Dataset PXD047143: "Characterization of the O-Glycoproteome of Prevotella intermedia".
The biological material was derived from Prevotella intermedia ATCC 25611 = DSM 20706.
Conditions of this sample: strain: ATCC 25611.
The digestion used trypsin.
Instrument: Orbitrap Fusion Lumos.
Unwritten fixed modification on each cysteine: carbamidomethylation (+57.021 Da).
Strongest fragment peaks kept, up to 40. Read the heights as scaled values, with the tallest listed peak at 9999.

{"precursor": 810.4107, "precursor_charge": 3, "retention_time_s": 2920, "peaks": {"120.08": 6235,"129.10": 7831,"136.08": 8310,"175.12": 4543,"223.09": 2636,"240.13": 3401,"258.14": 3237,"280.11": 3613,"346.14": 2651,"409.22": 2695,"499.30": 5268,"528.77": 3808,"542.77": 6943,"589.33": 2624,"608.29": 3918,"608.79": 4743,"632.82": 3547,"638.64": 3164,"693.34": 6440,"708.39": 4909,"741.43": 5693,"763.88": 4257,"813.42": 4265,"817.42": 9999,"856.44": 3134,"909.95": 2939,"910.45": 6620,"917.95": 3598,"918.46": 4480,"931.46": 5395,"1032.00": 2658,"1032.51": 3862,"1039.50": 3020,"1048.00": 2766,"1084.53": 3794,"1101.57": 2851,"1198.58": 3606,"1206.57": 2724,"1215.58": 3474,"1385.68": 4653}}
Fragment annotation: -
Proposed sequence: no confident match
Observed mass: 2428.210 Da